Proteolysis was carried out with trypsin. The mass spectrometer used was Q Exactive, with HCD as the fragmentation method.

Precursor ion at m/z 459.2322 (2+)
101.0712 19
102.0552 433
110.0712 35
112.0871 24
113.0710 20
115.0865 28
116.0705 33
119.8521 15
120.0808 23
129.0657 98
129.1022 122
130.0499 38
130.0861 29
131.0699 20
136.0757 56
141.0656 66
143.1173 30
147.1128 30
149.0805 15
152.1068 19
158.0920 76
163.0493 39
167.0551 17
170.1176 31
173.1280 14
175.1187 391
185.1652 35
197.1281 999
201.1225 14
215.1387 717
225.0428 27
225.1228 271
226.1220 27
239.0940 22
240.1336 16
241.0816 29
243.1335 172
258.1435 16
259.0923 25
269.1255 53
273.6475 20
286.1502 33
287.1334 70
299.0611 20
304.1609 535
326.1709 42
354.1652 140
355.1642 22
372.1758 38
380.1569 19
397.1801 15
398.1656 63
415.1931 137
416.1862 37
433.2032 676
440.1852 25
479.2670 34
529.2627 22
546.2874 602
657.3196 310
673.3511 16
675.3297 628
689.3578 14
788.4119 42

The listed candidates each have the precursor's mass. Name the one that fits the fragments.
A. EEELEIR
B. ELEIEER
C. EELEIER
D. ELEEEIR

B: ELEIEER. b and y ion matches: 3 for A, 9 for B, 7 for C and 7 for D.

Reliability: secure
Annotation: 102.0552 a1, 112.0871 R-NH3 immonium, 158.0920 y1-NH3, 175.1187 y1, 215.1387 a2, 225.1228 b2-H2O, 241.0816 internal-EE-H2O, 243.1335 b2, 259.0923 internal-EE, 273.6475 y4++, 286.1502 y2-H2O, 287.1334 y2-NH3, 304.1609 y2, 354.1652 b3-H2O, 372.1758 b3, 415.1931 y3-H2O, 433.2032 y3, 529.2627 y4-NH3, 546.2874 y4, 657.3196 y5-H2O, 675.3297 y5, 788.4119 y6